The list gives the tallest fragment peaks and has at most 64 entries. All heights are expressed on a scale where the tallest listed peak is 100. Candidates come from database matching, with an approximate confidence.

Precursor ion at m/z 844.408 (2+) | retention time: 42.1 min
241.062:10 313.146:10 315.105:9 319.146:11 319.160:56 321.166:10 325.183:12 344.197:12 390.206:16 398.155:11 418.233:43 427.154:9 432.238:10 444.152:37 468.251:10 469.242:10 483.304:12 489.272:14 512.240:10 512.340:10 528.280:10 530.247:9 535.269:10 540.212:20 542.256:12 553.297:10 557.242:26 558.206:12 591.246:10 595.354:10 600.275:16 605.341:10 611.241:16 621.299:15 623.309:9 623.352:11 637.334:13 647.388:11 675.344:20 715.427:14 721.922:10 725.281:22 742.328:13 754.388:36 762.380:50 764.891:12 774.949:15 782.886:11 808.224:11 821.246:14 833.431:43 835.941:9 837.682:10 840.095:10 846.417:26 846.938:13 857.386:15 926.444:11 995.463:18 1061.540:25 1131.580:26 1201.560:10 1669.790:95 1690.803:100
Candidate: no peptide assigned

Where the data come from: The sample originates from Brucella abortus. The sample: material: cell lysate; extract: Strep-tag affinity pull-down of MpcA (MagStrep XT beads). Digest: trypsin. What were the spectra measured on? timsTOF Pro.